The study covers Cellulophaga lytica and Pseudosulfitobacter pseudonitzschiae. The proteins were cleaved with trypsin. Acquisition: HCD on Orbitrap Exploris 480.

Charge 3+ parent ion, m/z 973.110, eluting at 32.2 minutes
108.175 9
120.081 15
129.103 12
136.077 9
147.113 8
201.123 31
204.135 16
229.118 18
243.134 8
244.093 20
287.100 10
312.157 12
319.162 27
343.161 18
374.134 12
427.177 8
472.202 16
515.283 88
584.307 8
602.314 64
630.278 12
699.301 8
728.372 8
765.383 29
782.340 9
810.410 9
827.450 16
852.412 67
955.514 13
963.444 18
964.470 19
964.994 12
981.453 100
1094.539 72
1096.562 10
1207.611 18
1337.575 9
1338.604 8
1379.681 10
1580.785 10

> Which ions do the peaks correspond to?
147.113 = y_1 | 204.135 = y_2 | 319.162 = y_3 | 515.283 = y_5 | 602.314 = y_6 | 765.383 = y_7 | 852.412 = y_8 | 981.453 = y_9 | 1094.539 = y_10 | 1207.611 = y_11 | 1379.681 = y_13 | 229.118 = b_2 | 343.161 = b_3 | 472.202 = b_4 | 630.278 = b_6 | 1337.575 = b_13 | 129.103 = y_1-H2O | 584.307 = y_6-H2O | 963.444 = y_9-H2O | 699.301 = b_7-H2O | 201.123 = a_2 | 243.134 = int IE | 244.093 = int NE | 287.100 = int NGD | 312.157 = int PVD | 374.134 = int SNGD | 120.081 = F immonium | 136.077 = Y immonium

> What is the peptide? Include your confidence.
DINEGTSTGSNNFSNGDIIESYSPVDGK
Reliability: confident, 99%